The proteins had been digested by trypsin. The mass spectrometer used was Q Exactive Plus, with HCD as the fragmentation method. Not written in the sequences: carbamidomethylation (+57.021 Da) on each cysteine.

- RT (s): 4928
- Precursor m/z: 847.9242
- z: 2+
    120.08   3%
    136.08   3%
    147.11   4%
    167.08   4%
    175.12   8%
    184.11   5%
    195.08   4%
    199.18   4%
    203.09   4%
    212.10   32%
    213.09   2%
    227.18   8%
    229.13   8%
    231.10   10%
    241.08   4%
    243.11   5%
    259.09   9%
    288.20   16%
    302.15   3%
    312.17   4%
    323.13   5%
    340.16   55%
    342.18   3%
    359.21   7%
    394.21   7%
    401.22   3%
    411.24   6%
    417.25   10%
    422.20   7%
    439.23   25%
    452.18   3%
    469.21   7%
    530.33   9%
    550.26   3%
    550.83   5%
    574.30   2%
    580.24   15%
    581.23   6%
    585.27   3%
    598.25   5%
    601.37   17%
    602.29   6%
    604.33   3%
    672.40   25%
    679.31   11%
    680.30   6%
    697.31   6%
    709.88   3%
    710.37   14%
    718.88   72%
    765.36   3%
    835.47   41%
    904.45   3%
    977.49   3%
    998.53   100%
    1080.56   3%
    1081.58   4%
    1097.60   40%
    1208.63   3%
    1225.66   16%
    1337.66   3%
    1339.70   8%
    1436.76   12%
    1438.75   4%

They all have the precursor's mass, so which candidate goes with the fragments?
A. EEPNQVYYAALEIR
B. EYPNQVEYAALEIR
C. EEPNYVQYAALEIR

A: EEPNQVYYAALEIR. Match counts for b and y ions: 16 for A, 7 for B and 12 for C.

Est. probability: 0.99
Ion assignments: imm. Y = 136.08; y1+ = 175.12; internal-PN-CO = 184.11; internal-PN = 212.10; a2+ = 231.10; b2-H2O+ = 241.08; internal-NQ = 243.11; b2+ = 259.09; y2+ = 288.20; internal-PNQ = 340.16; internal-NQV = 342.18; y3+ = 417.25; internal-PNQV = 439.23; b4-H2O+ = 452.18; internal-EPNQ = 469.21; y4+ = 530.33; b5-H2O+ = 580.24; b5+ = 598.25; y5+ = 601.37; y10-H2O++ = 604.33; y6+ = 672.40; b6-H2O+ = 679.31; b6-NH3+ = 680.30; b6+ = 697.31; y12-H2O++ = 709.88; y12-NH3++ = 710.37; y12++ = 718.88; internal-PNQVYY = 765.36; y7+ = 835.47; y8+ = 998.53; y9+ = 1097.60; y10-NH3+ = 1208.63; y10+ = 1225.66; y11+ = 1339.70; y12+ = 1436.76